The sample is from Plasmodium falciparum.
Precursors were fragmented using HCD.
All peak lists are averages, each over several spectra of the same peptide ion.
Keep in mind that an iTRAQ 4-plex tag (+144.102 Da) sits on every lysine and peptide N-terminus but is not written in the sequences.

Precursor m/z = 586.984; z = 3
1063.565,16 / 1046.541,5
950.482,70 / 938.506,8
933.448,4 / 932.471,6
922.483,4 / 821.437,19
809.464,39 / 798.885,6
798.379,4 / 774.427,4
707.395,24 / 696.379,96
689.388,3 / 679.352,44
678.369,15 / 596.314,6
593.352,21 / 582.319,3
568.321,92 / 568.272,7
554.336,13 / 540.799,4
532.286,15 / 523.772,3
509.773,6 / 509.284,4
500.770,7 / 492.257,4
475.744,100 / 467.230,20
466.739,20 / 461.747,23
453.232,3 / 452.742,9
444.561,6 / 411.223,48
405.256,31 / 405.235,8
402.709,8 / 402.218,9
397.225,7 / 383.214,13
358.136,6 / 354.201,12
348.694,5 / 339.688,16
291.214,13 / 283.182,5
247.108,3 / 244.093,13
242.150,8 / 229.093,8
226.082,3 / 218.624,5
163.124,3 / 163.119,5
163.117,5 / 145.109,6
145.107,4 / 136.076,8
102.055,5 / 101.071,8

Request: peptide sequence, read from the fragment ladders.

Since the precursor at m/z 586.984 has charge 3+, its neutral mass is 1757.930 Da.

From the C-terminus, the y series, with water plus one proton (19.018) as its origin:
y1 291.214: +272.196 = K(+144.10)
y2 405.256: +114.042 = N
y3 568.321: +163.065 = Y
y4 696.379: +128.058 = Q
y5 809.464: +113.085 = L/I
y6 938.506: +129.042 = E
MH+ exceeds the last y ion by 820.43, corresponding to unidentified residues

b series, read from the N-terminus, beginning at a proton (1.007):
b2 383.214: +382.207 = a gap that may be H + T, after taking off the terminal +144.10 (this step gives no order)
b4 593.352: +210.138 = a gap that may be L/I + P (this step gives no order)
b5 707.395: +114.043 = N
b6 821.437: +114.042 = N
b7 950.482: +129.045 = E
b8 1063.565: +113.083 = L/I

Result: [382.207 Da][210.138 Da]NNELQYNK, incomplete where a mass is shown. L stands for leucine or isoleucine, which have the same mass.

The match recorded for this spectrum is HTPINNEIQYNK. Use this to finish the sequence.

[iTRAQ4plex]-HT accounts for the 382.207 gap (calc. 382.209).
PI accounts for the 210.138 gap (calc. 210.137).
Calculated mass 1757.930 Da; observed 1757.930 Da.

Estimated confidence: 0.99
What each peak is:
mz,ion
475.744,b7++
696.379,y4
568.321,y3
950.482,b7
411.223,b6++
679.352,y4-NH3
809.464,y5
405.256,y2
707.395,b5
593.352,b4
467.230,b7-NH3++
466.739,b7-H2O++
821.437,b6
1063.565,b8
532.286,b8++
678.369,y4-H2O
291.214,y1
383.214,b2
244.093,internal NE
354.201,b5++
402.218,b6-H2O++
405.235,y5++
242.150,internal IQ
136.076,imm. Y
402.709,b6-NH3++
938.506,y6
101.071,imm. Q
229.093,internal NN
568.272,internal PINNE
358.136,internal NNE
145.109,cleaved tag
596.314,b9++
932.471,b7-H2O
348.694,y4++
102.055,imm. E
1046.541,b8-NH3
933.448,b7-NH3
922.483,a7
689.388,b5-H2O
523.772,b8-NH3++
226.082,internal NE-H2O